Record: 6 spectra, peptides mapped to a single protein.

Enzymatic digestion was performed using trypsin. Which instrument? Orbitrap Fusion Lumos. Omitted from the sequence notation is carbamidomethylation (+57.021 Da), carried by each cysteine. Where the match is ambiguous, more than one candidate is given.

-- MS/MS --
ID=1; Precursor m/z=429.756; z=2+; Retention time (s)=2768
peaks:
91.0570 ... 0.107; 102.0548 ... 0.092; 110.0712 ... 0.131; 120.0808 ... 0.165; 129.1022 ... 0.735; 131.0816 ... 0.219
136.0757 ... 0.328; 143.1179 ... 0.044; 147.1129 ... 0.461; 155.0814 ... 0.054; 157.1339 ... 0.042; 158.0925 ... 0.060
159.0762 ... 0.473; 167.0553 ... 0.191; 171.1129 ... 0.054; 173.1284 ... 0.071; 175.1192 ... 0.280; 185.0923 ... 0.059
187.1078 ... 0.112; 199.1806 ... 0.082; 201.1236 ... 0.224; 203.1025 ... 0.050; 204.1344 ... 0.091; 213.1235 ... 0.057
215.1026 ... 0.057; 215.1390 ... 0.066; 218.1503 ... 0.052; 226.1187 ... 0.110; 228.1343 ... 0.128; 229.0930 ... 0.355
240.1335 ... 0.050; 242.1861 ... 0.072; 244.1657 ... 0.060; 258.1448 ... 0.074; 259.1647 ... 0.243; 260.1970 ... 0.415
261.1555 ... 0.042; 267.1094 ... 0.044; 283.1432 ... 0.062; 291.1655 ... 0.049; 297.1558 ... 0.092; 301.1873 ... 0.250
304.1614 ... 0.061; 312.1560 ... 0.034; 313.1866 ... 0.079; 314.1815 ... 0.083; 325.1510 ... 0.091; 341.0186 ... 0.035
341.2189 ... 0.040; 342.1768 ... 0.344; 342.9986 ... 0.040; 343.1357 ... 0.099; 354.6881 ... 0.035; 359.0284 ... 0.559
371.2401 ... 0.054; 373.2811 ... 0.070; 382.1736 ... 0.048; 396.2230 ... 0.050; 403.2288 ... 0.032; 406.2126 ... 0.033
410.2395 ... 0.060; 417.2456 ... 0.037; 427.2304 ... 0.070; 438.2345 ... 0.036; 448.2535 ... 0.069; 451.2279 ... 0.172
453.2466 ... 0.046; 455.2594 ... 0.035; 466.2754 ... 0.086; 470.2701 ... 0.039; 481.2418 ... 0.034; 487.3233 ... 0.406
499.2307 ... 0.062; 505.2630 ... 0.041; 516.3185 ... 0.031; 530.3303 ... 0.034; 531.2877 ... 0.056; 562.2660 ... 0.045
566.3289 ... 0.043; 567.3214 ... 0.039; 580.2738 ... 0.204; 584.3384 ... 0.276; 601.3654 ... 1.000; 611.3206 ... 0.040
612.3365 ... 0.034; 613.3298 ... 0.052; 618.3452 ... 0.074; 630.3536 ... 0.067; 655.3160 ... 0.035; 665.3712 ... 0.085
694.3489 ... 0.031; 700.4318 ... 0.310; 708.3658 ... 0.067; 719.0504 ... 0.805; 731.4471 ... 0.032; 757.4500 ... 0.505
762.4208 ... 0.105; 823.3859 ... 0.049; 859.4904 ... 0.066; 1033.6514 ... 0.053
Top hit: TGVNGGLLK
ID confidence: near certain
Interpreted peaks: 129.1022 [y1-H2O], 131.0816 [a2], 147.1129 [y1], 159.0762 [b2], 228.1343 [internal-GGL], 229.0930 [internal-NGG], 240.1335 [b3-H2O], 242.1861 [y2-H2O], 244.1657 [y5^2], 258.1448 [b3], 260.1970 [y2], 301.1873 [y6^2], 341.2189 [internal-GGLL], 342.1768 [internal-NGGL], 373.2811 [y3], 487.3233 [y5], 584.3384 [y6-NH3], 601.3654 [y6], 700.4318 [y7], 757.4500 [y8]

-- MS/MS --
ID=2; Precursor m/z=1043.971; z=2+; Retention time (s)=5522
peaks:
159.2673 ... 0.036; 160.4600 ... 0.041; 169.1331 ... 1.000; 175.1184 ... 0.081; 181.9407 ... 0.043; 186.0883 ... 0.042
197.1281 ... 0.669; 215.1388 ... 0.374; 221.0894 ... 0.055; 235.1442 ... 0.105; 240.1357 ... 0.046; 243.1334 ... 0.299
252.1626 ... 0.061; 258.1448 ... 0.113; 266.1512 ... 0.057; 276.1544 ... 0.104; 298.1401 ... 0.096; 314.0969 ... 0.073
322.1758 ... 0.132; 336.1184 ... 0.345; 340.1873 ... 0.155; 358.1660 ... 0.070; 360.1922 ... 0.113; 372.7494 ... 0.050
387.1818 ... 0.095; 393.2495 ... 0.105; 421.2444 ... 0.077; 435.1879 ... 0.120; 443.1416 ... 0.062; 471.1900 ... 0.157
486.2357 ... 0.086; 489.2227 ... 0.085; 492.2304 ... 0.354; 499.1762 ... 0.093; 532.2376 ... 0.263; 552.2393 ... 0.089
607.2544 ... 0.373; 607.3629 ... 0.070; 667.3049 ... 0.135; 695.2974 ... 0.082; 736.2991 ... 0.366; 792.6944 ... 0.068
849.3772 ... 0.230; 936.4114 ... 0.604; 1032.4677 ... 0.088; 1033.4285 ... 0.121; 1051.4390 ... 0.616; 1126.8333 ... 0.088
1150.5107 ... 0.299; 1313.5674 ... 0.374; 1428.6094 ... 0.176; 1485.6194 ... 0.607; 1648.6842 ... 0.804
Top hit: ELPVYGDYVDSLEDSEEK
ID confidence: near certain
Interpreted peaks: 169.1331 [internal-PV-CO], 197.1281 [internal-PV], 215.1388 [a2], 221.0894 [internal-YG], 243.1334 [b2], 258.1448 [y2-H2O], 276.1544 [y2], 322.1758 [b3-H2O], 336.1184 [internal-YGD], 340.1873 [b3], 360.1922 [internal-PVY], 387.1818 [y3-H2O], 421.2444 [b4-H2O], 435.1879 [internal-VYGD], 492.2304 [y4], 532.2376 [internal-PVYGD], 607.2544 [y5], 695.2974 [internal-PVYGDY], 736.2991 [y6], 849.3772 [y7], 936.4114 [y8], 1033.4285 [y9-H2O], 1051.4390 [y9], 1150.5107 [y10], 1313.5674 [y11], 1428.6094 [y12], 1485.6194 [y13], 1648.6842 [y14]

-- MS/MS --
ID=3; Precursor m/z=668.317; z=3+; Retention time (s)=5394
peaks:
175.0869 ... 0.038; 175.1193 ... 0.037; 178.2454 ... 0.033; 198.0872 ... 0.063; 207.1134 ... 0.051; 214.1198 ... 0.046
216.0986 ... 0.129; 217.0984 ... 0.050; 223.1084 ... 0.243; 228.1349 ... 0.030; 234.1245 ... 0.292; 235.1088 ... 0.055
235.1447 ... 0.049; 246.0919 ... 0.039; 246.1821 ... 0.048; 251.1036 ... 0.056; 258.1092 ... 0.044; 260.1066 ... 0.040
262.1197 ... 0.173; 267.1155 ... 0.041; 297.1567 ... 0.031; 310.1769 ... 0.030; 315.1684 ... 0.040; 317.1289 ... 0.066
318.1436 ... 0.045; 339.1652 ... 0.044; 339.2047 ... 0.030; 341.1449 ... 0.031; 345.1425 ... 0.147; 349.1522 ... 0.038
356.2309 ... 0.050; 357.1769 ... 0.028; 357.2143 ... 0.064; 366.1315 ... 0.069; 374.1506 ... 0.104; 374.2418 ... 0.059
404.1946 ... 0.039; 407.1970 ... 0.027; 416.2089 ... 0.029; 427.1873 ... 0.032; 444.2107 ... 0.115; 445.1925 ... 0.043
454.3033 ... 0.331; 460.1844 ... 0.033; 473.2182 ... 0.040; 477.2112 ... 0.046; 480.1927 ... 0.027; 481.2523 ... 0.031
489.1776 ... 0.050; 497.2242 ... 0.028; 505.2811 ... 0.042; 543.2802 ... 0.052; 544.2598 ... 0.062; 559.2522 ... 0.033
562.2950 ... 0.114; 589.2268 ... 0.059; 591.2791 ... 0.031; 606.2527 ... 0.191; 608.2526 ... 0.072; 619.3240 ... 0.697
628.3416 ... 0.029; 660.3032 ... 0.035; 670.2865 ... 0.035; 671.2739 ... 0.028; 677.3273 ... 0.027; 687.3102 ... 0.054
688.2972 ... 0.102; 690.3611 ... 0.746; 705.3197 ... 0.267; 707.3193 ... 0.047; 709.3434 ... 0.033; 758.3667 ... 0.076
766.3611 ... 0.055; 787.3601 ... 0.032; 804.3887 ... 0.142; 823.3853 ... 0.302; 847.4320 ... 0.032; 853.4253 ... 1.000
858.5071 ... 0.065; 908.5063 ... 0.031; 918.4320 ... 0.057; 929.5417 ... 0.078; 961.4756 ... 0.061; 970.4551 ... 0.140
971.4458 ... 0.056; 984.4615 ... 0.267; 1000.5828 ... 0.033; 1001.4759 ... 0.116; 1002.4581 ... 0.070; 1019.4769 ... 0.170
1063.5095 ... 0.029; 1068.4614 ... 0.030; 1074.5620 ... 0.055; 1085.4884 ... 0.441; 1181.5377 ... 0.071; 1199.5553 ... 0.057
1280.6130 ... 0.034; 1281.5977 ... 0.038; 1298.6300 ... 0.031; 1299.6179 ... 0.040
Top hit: NFSQEVVNTMYAGGMQVK
ID confidence: near certain
Interpreted peaks: 198.0872 [internal-SQ-H2O], 207.1134 [internal-FS-CO], 214.1198 [internal-VN], 216.0986 [internal-SQ], 217.0984 [internal-FS-H2O], 228.1349 [internal-QV], 234.1245 [a2], 235.1088 [internal-FS], 246.0919 [internal-GGM], 246.1821 [y2], 258.1092 [internal-QE], 260.1066 [internal-MQ], 262.1197 [b2], 297.1567 [internal-VNT-H2O], 315.1684 [internal-VNT], 317.1289 [internal-GMQ], 339.1652 [internal-QEV-H2O], 345.1425 [internal-SQE], 349.1522 [b3], 356.2309 [y3-H2O], 357.1769 [internal-QEV], 357.2143 [y3-NH3], 374.1506 [internal-GGMQ], 374.2418 [y3], 444.2107 [internal-SQEV], 460.1844 [b4-NH3], 477.2112 [b4], 505.2811 [y4], 562.2950 [y5], 589.2268 [b5-NH3], 591.2791 [y11-H2O^2], 606.2527 [b5], 619.3240 [y6], 677.3273 [a6], 687.3102 [b6-H2O], 688.2972 [b6-NH3], 690.3611 [y7], 705.3197 [b6], 787.3601 [b7-NH3], 804.3887 [b7], 853.4253 [y8], 918.4320 [b8], 984.4615 [y9], 1001.4759 [b9-H2O], 1002.4581 [b9-NH3], 1019.4769 [b9], 1181.5377 [y11-H2O], 1199.5553 [y11], 1280.6130 [y12-H2O], 1281.5977 [y12-NH3], 1298.6300 [y12]
Probable second peptide in the scan: SYDFGGFWSNR, 2+, precursor 668.29. Ions: 175.1193 [y1], 251.1036 [b2], 366.1315 [b3], 709.3434 [y5], 766.3611 [y6], 823.3853 [y7], 970.4551 [y8], 1085.4884 [y9]

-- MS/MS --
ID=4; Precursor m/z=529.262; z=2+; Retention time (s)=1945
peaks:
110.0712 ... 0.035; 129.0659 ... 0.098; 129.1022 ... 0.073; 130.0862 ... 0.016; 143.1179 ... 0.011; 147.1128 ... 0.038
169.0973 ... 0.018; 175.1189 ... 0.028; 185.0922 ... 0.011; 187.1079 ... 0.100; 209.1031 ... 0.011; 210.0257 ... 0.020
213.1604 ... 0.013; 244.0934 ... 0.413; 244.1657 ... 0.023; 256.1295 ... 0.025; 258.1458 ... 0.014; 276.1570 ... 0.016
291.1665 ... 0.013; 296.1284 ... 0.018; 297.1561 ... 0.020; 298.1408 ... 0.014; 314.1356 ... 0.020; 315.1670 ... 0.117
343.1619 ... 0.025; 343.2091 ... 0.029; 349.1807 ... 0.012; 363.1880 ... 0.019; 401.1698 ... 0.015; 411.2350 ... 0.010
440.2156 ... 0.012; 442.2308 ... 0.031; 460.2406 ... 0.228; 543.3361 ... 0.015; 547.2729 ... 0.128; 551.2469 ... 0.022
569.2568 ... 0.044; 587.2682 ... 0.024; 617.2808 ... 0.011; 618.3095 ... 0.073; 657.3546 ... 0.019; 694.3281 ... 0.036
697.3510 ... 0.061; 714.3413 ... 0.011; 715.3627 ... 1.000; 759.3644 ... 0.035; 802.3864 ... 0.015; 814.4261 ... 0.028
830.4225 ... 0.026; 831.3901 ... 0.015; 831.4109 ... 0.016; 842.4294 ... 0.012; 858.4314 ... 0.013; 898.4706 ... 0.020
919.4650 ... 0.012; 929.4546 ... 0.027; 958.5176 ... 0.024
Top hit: GADVPASPSEK
ID confidence: near certain
Interpreted peaks: 129.0659 [b2], 129.1022 [y1-H2O], 130.0862 [y1-NH3], 147.1128 [y1], 169.0973 [internal-PA], 185.0922 [internal-SP], 244.0934 [b3], 256.1295 [internal-PAS], 258.1458 [y2-H2O], 276.1570 [y2], 314.1356 [internal-PSE], 315.1670 [a4], 343.1619 [b4], 349.1807 [y7-H2O^2], 363.1880 [y3], 401.1698 [internal-SPSE], 440.2156 [b5], 442.2308 [y4-H2O], 460.2406 [y4], 547.2729 [y5], 569.2568 [internal-PASPSE], 618.3095 [y6], 697.3510 [y7-H2O], 715.3627 [y7], 814.4261 [y8], 929.4546 [y9]

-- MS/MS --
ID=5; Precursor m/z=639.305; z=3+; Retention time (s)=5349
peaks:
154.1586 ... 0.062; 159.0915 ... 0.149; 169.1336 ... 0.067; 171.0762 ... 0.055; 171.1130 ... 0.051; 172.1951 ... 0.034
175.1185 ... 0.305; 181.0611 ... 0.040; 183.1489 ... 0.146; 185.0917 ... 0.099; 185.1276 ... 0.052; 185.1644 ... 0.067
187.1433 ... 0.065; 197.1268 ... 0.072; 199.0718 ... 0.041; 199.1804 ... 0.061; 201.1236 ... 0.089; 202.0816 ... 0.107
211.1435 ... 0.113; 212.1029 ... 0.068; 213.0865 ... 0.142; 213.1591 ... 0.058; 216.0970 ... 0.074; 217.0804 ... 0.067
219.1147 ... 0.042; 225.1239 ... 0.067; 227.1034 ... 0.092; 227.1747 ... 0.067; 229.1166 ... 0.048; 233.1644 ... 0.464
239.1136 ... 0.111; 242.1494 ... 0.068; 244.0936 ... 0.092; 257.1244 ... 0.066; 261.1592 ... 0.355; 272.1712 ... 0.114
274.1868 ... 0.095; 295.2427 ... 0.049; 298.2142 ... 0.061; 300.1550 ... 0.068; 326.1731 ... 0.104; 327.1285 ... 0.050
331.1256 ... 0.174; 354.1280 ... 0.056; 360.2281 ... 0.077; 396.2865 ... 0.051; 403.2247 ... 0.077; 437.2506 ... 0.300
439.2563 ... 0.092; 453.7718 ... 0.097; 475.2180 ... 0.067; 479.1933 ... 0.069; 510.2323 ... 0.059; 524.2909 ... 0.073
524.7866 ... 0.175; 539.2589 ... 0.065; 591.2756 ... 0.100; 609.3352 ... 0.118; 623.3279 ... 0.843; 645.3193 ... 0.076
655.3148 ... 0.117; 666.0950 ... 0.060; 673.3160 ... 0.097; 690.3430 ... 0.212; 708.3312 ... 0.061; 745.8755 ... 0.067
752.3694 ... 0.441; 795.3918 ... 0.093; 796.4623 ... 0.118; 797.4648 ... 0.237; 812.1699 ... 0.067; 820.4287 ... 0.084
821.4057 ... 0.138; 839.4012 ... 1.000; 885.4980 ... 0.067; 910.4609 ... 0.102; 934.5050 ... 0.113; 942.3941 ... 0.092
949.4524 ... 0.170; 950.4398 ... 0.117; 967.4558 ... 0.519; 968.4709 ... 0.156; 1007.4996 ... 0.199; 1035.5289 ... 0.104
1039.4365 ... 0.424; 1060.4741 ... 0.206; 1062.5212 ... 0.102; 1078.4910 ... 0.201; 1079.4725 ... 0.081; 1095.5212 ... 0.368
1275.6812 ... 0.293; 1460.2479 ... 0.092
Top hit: FLVSNEMQQSEWYVR
ID confidence: near certain
Interpreted peaks: 159.0915 [imm(W)], 175.1185 [y1], 185.1644 [internal-LV-CO], 199.0718 [internal-SE-H2O], 202.0816 [internal-SN], 213.1591 [internal-LV], 216.0970 [internal-QS], 217.0804 [internal-SE], 233.1644 [a2], 244.0936 [internal-NE], 257.1244 [internal-QQ], 261.1592 [b2], 274.1868 [y2], 331.1256 [internal-SNE], 360.2281 [b3], 437.2506 [y3], 479.1933 [internal-EWY], 539.2589 [y8-H2O^2], 623.3279 [y4], 673.3160 [b6-NH3], 690.3430 [b6], 752.3694 [y5], 839.4012 [y6], 949.4524 [b8], 950.4398 [y7-NH3], 967.4558 [y7], 1060.4741 [b9-NH3], 1078.4910 [y8-NH3], 1095.5212 [y8]

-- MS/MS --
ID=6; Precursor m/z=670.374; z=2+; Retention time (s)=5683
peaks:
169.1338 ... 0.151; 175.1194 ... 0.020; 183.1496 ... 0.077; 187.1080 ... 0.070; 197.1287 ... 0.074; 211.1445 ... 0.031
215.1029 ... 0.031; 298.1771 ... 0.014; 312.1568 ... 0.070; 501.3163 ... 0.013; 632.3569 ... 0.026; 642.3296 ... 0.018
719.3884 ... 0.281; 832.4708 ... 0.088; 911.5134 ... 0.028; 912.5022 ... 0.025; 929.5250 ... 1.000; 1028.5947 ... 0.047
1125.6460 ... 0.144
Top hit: DVPVPISMNVLR
ID confidence: near certain
Interpreted peaks: 169.1338 [internal-VP-CO], 175.1194 [y1], 183.1496 [internal-PI-CO], 187.1080 [a2], 197.1287 [internal-VP], 211.1445 [internal-PI], 215.1029 [b2], 298.1771 [internal-PIS], 312.1568 [b3], 501.3163 [y4], 632.3569 [y5], 642.3296 [internal-PISMNV], 719.3884 [y6], 832.4708 [y7], 911.5134 [y8-H2O], 912.5022 [y8-NH3], 929.5250 [y8], 1028.5947 [y9], 1125.6460 [y10]

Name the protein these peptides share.
Uncharacterized protein (g.24719, A0A1B6F3W6, Cuerna arida).

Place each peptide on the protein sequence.
GADVPASPSEK (14-24), FLVSNEMQQSEWYVR (115-129), ELPVYGDYVDSLEDSEEK (133-150), DVPVPISMNVLR (155-166), NFSQEVVNTMYAGGMQVK (167-184), TGVNGGLLK (244-252).

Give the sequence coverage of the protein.
The coverage comes to 83 of 260 residues, or 32%.